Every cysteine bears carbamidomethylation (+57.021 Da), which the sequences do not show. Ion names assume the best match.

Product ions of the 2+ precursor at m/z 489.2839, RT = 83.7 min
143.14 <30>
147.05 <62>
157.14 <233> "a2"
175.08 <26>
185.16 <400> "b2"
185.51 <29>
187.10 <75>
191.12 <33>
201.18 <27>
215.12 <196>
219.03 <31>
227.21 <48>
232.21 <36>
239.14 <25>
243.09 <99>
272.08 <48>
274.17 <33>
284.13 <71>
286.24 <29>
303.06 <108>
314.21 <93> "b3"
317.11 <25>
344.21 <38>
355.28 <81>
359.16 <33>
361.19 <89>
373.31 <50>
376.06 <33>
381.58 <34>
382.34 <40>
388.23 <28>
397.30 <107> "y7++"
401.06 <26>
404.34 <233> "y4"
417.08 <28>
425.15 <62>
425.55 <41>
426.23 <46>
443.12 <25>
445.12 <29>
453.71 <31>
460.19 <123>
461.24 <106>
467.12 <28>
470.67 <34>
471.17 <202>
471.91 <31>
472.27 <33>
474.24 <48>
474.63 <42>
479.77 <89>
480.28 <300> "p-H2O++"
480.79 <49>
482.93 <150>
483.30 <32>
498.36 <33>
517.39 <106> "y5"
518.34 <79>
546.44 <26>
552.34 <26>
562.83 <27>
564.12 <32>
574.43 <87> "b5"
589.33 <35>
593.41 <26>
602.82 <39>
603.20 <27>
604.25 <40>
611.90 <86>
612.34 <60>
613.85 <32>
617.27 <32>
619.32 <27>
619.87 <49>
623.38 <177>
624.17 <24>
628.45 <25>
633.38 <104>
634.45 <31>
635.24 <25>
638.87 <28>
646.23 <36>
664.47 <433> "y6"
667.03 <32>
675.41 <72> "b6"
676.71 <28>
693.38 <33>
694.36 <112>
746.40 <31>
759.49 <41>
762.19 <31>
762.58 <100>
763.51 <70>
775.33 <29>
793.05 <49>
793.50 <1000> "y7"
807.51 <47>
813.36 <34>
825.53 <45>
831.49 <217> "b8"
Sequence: ALEFLTGVK
Match confidence: secure, 99%
Calculated monoisotopic mass: 976.5593 Da
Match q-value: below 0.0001
Protein: BSD domain-containing protein (AB1Y20_019622, A0AB34JWF8)
Location: 438-446
Taxon: Prymnesium parvum
Observed mass: 976.553 Da
Order not shown by the fragments: A1-L2, G7-V8

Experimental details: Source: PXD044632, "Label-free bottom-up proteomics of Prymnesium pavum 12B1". The specimen is from Prymnesium parvum. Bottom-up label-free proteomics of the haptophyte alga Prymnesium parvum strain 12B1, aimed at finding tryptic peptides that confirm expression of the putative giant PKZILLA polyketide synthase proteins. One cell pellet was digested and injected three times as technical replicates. Sample details: strain: 12B1; material: lyophilized cell pellet; extract: tryptic peptides (urea/SDS lysate). Digestion: trypsin. Tandem mass spectra were obtained on Orbitrap Fusion by means of CID fragmentation. Fragment masses are of low resolution, good to about 0.5 m/z.